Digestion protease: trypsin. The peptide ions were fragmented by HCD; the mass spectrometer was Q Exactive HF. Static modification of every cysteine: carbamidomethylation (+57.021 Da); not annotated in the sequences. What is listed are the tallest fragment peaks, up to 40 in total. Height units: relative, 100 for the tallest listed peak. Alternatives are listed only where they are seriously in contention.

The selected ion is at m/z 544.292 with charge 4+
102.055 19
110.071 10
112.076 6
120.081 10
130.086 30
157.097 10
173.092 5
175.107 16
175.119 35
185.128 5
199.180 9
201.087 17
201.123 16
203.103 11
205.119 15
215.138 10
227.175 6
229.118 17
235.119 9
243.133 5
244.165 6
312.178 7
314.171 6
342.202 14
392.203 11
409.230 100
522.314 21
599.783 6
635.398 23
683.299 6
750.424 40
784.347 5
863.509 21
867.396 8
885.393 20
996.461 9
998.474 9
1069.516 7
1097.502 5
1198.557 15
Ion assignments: 102.055 (immonium E); 110.071 (immonium H); 173.092 (int AE-CO); 175.107 (a2); 175.119 (y1); 185.128 (int IA); 199.180 (int IL-CO); 201.087 (int AE); 201.123 (int LD-CO); 203.103 (b2); 205.119 (y3²⁺); 215.138 (int TL); 227.175 (int IL); 229.118 (int LD); 235.119 (int PH); 243.133 (int EI); 312.178 (y2); 314.171 (int IAE); 342.202 (int LDI); 392.203 (y3-NH3); 409.230 (y3); 522.314 (y4); 599.783 (b11²⁺); 635.398 (y5); 750.424 (y6); 863.509 (y7); 885.393 (b8); 998.474 (b9); 1069.516 (b10); 1198.557 (b11)
Suggested sequence: TTDTHTLDIAEILDLLPHR (confidence 99%)
Bond coverage: 12 of 18
Neutral mass: 2173.139 Da
Order not shown by the fragments: D3-D8